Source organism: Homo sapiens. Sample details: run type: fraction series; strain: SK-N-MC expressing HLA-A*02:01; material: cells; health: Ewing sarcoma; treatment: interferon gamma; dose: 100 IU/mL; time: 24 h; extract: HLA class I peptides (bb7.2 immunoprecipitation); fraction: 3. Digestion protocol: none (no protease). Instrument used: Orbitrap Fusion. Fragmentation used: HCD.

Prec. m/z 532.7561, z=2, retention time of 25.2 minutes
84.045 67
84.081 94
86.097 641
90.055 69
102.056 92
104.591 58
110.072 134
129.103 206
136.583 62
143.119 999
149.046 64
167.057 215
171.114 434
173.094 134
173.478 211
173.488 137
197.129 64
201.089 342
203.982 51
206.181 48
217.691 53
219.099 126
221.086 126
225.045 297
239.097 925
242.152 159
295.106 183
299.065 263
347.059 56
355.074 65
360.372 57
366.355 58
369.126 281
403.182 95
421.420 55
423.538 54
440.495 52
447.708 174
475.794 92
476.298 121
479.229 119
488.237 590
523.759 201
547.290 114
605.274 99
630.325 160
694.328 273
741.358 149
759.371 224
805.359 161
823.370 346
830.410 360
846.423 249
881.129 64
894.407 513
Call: GLAEM(ox)RTAEA
Probability correct: 0.99
Modified residues: oxidation on M5 | Calculated monoisotopic mass: 1063.4968 Da | Cleavages seen: 6 of 9 | Source protein: Ubiquitin thioesterase otulin (OTULIN, Q96BN8)
Peak annotations: 90.055 (y1), 219.099 (y2), 547.290 (y5), 694.328 (y6), 823.370 (y7), 894.407 (y8), 447.708 (y8^2), 171.114 (b2), 242.152 (b3), 846.423 (b8), 488.237 (b9^2), 201.089 (y2-H2O), 630.325 (y6-CH4SO), 759.371 (y7-CH4SO), 805.359 (y7-H2O), 403.182 (y7-H2O^2), 830.410 (y8-CH4SO), 479.229 (b9-H2O^2), 143.119 (a2), 523.759 (parent-H2O^2), 173.094 (internal TA), 84.045 (Imm-E-H2O), 86.097 (Imm-L/I), 102.056 (Imm-E)